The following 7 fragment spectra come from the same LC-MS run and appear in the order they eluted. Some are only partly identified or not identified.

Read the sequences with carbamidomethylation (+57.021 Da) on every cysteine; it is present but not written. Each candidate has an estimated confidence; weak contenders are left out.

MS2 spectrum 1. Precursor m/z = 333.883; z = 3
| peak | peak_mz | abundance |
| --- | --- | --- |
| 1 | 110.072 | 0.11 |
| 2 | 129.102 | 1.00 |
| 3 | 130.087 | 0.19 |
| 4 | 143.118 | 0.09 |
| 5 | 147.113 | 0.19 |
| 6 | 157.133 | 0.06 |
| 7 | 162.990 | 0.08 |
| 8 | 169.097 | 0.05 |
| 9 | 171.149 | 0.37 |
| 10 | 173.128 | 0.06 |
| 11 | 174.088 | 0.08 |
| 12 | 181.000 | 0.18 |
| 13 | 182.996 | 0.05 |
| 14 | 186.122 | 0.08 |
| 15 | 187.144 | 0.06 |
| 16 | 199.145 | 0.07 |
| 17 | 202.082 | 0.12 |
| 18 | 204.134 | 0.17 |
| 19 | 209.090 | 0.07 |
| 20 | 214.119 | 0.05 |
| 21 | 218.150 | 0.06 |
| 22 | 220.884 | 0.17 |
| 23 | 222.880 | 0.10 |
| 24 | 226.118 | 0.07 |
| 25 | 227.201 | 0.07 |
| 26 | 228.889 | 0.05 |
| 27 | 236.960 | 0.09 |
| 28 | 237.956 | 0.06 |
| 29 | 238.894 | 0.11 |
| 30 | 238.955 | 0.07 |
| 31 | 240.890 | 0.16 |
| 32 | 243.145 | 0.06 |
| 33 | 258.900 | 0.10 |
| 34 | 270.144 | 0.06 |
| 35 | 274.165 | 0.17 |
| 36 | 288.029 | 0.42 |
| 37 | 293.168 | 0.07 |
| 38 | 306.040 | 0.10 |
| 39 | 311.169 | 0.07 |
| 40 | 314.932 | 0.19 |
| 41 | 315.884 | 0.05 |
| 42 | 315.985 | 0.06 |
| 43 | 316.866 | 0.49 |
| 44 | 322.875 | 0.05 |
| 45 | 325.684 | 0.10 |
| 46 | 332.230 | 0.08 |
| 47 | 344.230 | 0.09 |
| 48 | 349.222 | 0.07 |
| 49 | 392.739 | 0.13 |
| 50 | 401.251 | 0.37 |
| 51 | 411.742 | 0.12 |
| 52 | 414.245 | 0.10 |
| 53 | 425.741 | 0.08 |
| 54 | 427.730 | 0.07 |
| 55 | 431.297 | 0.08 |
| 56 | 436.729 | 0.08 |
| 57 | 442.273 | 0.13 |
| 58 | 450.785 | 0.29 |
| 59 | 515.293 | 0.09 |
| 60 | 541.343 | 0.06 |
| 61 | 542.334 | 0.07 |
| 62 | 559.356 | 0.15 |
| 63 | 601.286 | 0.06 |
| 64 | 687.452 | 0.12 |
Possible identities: {"VVNKQVKGK": 0.99}
Explained intensity: 43%
Cleavages seen: 8 of 8
Organism: Homo sapiens
Ion assignments:
129.102: y1-H2O
130.087: y1-NH3
147.113: y1
171.149: a2
186.122: y2-H2O
199.145: b2
204.134: y2
332.230: y3
344.230: y6 2+
392.739: y7-NH3 2+
401.251: y7 2+
431.297: y4
442.273: y8-NH3 2+
450.785: y8 2+
542.334: y5-NH3
559.356: y5
687.452: y6

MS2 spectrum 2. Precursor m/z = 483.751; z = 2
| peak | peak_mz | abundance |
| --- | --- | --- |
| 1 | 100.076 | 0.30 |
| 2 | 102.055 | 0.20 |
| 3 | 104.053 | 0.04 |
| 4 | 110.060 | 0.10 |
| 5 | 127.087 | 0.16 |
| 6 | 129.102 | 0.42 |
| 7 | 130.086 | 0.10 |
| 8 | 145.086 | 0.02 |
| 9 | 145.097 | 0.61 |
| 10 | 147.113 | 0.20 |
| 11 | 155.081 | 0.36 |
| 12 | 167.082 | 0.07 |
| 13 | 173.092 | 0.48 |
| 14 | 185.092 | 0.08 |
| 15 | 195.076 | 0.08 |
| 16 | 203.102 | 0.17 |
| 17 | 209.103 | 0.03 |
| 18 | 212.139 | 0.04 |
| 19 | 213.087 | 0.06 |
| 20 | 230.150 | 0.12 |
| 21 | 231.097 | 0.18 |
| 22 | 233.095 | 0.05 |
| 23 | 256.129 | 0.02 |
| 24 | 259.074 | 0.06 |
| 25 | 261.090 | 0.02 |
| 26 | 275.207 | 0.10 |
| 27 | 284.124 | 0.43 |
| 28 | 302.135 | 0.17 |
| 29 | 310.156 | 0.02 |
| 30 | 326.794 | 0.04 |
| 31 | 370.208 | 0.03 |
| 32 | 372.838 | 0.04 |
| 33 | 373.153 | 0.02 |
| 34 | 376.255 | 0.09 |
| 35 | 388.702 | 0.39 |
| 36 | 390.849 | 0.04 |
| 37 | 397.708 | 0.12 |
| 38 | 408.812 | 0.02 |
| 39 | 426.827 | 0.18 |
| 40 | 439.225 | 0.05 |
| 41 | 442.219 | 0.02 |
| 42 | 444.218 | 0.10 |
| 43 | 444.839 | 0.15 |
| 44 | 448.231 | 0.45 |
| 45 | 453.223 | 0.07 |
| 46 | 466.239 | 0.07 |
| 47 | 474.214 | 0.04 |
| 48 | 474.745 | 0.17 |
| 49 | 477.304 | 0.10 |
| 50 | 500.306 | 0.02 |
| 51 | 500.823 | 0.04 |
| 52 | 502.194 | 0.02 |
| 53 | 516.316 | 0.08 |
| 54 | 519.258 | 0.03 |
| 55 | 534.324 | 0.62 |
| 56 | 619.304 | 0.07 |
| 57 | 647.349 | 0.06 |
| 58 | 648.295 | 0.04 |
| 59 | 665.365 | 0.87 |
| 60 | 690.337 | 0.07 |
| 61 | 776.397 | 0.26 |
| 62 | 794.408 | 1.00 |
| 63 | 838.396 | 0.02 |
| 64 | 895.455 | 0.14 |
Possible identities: {"ATEMGTTKK": 0.99}
Explained intensity: 80%
Cleavages seen: 8 of 8
Organism: Homo sapiens
Ion assignments:
102.055: immonium E
104.053: immonium M
129.102: y1-H2O
130.086: y1-NH3
145.097: a2
147.113: y1
155.081: b2-H2O
173.092: b2
185.092: int TT-H2O
203.102: int TT
213.087: int TE-H2O
230.150: y4-H2O 2+
231.097: int TE
233.095: int EM-CO
261.090: int EM
275.207: y2
284.124: b3-H2O
302.135: b3
376.255: y3
388.702: y7-H2O 2+
397.708: y7 2+
439.225: y8-H2O 2+
448.231: y8 2+
474.745: prec-H2O 2+
477.304: y4
516.316: y5-H2O
534.324: y5
647.349: y6-H2O
665.365: y6
776.397: y7-H2O
794.408: y7
895.455: y8

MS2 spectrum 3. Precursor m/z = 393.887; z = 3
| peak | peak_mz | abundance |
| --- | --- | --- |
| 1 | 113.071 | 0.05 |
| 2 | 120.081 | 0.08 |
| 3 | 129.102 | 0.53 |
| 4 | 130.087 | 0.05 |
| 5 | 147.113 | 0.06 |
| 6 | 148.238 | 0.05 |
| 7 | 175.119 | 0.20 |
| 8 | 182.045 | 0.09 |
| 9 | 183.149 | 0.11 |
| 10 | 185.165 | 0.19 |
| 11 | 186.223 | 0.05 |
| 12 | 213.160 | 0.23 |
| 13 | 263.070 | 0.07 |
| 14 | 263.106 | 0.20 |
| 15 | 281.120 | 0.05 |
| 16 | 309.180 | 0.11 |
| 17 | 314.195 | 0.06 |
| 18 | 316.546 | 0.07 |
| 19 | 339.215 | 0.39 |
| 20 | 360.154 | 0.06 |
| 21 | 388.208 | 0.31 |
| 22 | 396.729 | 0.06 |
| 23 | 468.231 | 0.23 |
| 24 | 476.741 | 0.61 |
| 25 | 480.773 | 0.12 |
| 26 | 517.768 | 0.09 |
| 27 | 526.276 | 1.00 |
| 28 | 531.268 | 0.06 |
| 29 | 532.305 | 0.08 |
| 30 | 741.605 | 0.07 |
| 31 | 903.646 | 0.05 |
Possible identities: {"QVFKCELKK": 0.60, "KTLFRENGSK": 0.10}
Ion assignments (best match):
120.081: immonium F
129.102: y1-H2O
130.087: y1-NH3
147.113: y1
388.208: prec-NH3 3+

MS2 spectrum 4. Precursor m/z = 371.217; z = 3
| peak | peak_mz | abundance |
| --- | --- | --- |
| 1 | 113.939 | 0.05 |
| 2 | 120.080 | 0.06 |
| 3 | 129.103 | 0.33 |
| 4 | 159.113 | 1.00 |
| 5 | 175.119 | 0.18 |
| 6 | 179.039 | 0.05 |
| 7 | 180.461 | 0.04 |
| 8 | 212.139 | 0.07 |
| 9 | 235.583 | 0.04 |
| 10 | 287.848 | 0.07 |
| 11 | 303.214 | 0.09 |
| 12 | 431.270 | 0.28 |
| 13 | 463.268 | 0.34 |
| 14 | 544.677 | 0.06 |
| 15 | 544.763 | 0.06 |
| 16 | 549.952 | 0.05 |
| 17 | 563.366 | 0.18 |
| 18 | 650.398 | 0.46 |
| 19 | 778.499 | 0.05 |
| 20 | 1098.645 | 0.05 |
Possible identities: {"SVM(ox)KSFIKR": 0.99}
Explained intensity: 75%
Cleavages seen: 6 of 8
Organism: Homo sapiens
Ion assignments:
120.080: immonium F
159.113: a2
175.119: y1
303.214: y2
431.270: y7-CH4SO 2+
463.268: y7 2+
563.366: y4
650.398: y5
778.499: y6

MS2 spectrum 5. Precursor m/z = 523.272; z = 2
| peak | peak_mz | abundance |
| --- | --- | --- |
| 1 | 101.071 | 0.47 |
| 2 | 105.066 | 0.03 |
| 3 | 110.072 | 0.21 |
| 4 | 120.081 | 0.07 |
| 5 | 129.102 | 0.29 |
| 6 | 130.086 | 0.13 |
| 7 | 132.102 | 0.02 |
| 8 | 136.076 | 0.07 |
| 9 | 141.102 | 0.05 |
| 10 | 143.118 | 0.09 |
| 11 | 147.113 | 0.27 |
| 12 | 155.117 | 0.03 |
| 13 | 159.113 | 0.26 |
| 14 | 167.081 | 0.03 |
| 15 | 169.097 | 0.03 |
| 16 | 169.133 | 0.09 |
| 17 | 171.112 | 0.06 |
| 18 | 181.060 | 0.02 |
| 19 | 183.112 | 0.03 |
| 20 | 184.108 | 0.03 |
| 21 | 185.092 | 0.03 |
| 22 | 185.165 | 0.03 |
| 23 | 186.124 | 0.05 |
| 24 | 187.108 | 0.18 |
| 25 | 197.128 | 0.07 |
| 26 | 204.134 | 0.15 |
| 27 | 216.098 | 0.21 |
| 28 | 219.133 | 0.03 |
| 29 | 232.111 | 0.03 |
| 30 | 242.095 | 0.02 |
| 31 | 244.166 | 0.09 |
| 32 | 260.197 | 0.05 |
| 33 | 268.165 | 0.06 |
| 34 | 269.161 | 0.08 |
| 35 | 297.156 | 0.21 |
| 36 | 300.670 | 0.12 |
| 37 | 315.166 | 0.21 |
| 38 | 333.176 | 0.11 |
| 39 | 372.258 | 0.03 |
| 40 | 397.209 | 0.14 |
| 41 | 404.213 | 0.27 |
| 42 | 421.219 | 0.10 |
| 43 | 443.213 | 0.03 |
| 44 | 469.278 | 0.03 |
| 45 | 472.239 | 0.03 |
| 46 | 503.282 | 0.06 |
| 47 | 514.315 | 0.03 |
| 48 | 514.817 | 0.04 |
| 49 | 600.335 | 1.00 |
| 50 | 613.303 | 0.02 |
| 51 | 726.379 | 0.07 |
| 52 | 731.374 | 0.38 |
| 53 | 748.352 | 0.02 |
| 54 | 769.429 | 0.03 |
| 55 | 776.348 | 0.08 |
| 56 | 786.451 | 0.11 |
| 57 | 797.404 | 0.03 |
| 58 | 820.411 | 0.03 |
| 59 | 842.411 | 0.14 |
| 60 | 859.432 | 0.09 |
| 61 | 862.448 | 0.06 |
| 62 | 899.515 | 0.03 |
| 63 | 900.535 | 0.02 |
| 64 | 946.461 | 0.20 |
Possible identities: {"VSQMPVAEGK": 0.99}
Explained intensity: 77%
Cleavages seen: 9 of 9
Organism: Homo sapiens
Ion assignments:
101.071: immonium Q
129.102: y1-H2O
130.086: y1-NH3
143.118: int VA-CO
147.113: y1
159.113: a2
169.097: b2-H2O
169.133: int PV-CO
171.112: int VA
186.124: y2-H2O
187.108: b2
197.128: int PV
204.134: y2
216.098: int SQ
268.165: int PVA
297.156: b3-H2O
300.670: y6 2+
315.166: b3
333.176: y3
397.209: int PVAE
404.213: y4
421.219: y8-H2O 2+
503.282: y5
600.335: y6
731.374: y7
842.411: b8
859.432: y8
946.461: y9

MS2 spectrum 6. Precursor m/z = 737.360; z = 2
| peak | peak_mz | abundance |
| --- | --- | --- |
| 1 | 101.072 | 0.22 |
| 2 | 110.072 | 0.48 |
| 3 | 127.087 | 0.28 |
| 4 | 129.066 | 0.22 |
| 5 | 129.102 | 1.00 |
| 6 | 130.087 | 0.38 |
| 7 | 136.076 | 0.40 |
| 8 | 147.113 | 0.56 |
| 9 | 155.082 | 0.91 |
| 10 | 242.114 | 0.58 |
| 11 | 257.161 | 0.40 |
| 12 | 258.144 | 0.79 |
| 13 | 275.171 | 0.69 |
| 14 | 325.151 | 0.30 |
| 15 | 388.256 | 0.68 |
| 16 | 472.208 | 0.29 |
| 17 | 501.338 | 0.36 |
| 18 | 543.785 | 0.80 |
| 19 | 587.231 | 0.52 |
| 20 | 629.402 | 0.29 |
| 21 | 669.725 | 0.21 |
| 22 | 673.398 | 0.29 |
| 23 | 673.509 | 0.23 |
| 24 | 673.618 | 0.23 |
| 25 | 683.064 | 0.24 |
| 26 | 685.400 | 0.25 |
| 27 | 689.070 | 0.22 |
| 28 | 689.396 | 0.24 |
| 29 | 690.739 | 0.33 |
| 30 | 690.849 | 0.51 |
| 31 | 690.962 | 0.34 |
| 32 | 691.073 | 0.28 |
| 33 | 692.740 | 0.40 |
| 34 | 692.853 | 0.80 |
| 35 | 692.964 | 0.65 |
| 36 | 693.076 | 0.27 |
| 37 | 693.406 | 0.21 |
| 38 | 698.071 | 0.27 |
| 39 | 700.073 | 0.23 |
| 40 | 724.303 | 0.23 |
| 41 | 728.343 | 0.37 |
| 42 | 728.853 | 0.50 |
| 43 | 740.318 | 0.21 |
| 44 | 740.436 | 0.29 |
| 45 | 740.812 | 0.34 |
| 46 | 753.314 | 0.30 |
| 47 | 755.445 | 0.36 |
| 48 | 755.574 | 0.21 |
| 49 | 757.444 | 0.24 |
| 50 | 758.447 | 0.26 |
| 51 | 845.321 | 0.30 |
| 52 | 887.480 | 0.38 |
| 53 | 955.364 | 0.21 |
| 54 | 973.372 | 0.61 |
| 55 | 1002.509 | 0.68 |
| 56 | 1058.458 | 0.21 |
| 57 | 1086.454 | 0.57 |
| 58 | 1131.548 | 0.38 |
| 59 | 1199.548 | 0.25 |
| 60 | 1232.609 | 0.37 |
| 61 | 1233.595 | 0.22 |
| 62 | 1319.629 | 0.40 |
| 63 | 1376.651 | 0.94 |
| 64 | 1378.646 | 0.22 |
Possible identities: {"PGSTEDEEQLLQK": 0.99}
Explained intensity: 59%
Cleavages seen: 12 of 12
Organism: Homo sapiens
Ion assignments:
101.072: immonium Q
127.087: a2
129.102: y1-H2O
130.087: y1-NH3
147.113: y1
155.082: b2
242.114: b3
257.161: y2-H2O
258.144: y2-NH3
275.171: y2
325.151: b4-H2O
388.256: y3
472.208: b5
501.338: y4
587.231: b6
629.402: y5
728.343: prec-H2O 2+
728.853: prec-NH3 2+
740.436: y6-H2O
758.447: y6
845.321: b8
887.480: y7
955.364: b9-H2O
973.372: b9
1002.509: y8
1058.458: a10
1086.454: b10
1131.548: y9
1199.548: b11
1232.609: y10
1319.629: y11
1376.651: y12

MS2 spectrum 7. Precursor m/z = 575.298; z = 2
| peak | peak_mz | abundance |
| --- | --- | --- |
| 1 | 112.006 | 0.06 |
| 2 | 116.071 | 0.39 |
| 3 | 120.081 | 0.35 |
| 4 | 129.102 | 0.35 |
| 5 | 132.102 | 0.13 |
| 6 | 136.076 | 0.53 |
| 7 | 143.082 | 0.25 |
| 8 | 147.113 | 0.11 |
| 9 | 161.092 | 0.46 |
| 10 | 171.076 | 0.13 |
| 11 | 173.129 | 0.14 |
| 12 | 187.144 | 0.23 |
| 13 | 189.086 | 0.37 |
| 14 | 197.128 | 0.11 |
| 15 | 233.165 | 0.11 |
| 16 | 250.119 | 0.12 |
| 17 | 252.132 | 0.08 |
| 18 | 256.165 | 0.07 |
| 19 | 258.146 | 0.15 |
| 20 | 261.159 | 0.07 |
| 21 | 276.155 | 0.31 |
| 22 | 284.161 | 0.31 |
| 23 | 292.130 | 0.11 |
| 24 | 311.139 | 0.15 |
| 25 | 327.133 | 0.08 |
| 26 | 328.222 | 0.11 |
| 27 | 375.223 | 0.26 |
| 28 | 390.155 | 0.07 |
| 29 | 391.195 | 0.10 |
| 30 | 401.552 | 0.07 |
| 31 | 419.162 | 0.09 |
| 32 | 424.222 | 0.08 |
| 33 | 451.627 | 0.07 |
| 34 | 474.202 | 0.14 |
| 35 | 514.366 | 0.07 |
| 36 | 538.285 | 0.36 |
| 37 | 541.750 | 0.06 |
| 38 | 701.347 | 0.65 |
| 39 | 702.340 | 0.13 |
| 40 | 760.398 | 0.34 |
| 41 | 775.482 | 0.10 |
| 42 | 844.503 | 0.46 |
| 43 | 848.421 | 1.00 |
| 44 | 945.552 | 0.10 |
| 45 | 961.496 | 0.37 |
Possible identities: {"STIFYYVQ(deam)K": 0.99}
Explained intensity: 65%
Cleavages seen: 7 of 8
Organism: Homo sapiens
Ion assignments:
120.081: immonium F
129.102: y1-H2O
136.076: immonium Y
147.113: y1
161.092: a2
171.076: b2-H2O
189.086: b2
233.165: int IF-CO
258.146: y2-H2O
261.159: int IF
276.155: y2
284.161: b3-H2O
311.139: int FY
327.133: int YY
375.223: y3
424.222: int IFY
474.202: int FYY
538.285: y4
701.347: y5
848.421: y6
961.496: y7

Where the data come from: The biological source of the sample is Homo sapiens. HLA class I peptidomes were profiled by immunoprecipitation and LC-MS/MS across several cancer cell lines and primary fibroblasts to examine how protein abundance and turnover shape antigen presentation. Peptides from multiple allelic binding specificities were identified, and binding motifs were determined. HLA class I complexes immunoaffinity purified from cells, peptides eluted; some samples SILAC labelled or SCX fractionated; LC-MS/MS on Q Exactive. Sample details: strain: SUP-B15; material: cells; extract: HLA class I bound peptides (immunoprecipitation); method: Q Exactive. Fragmentation method: HCD.